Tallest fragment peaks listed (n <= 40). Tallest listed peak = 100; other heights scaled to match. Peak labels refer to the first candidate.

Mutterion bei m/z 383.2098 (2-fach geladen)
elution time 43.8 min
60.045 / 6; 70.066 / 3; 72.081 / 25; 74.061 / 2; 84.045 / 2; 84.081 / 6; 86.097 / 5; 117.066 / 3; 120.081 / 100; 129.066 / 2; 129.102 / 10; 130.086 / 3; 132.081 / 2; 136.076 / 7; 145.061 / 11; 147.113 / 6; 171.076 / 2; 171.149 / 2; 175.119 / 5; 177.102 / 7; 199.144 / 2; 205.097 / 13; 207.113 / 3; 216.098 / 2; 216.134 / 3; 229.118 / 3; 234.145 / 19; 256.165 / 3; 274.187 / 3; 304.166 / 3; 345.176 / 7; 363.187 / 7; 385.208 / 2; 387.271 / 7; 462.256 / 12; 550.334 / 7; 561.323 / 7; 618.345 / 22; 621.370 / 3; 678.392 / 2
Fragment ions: 147.113 y1, 234.145 y2, 363.187 y3, 462.256 y4, 561.323 y5, 618.345 y6, 205.097 b2, 304.166 b3, 129.102 y1-H2O, 130.086 y1-NH3, 216.134 y2-H2O, 345.176 y3-H2O, 177.102 a2, 171.149 int. VV-CO, 199.144 int. VV, 229.118 int. VE, 256.165 int. GVV, 385.208 int. GVVE, 60.045 immonium S, 72.081 immonium V, 84.045 immonium E-H2O, 84.081 immonium K-NH3, 120.081 immonium F
Match: FGVVESK
Match probability: 0.99
Elemental formula: C35H56N8O11 | Calculated mass: 764.4069 Da | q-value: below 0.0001 | Source protein: Elongation factor 2 (LOS1, Q9ASR1) | Measured neutral mass: 764.405 Da | Order taken from the database: none

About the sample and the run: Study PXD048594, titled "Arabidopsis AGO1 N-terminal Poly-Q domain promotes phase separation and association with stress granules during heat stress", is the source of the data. Source species: Arabidopsis thaliana. Recorded for this sample: material: seedlings, GFP immunoprecipitate. enzyme=trypsin. Data were collected on Q Exactive Plus.